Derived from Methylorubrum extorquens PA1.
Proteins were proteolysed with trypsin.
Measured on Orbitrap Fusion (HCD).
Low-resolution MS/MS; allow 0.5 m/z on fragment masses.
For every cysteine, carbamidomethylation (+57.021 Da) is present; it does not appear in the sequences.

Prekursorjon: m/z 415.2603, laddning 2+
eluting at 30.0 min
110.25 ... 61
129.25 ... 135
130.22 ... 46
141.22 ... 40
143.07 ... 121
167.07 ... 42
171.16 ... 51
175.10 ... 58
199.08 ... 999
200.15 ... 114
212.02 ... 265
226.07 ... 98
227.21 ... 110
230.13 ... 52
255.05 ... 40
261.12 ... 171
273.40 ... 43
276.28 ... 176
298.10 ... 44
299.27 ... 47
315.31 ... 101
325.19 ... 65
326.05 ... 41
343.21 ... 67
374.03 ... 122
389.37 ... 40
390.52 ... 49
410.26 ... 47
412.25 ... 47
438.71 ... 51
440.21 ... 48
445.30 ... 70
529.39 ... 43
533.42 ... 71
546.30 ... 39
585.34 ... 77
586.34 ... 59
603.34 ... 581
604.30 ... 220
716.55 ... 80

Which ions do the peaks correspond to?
{"261.12": "y2 +NK", "445.30": "y4 +AL", "546.30": "y5 +T", "603.34": "y6 +G", "716.55": "y7 +I", "227.21": "b2 +LI", "129.25": "y1-H2O", "529.39": "y5-NH3", "585.34": "y6-H2O", "199.08": "a2", "604.30": "y6 13C"}

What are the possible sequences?
1. LIGTALNK | 0.99

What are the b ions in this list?
b2.

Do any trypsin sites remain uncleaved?
There are none.

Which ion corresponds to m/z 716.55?
Identity of m/z 716.55: y7 - the last 7 residues (IGTALNK), charge 1+.

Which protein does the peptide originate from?
cysteine desulfurase (KEC54_06695, A0AAX3WM19), residues 594 to 601; number of other genes with the same peptide: 1.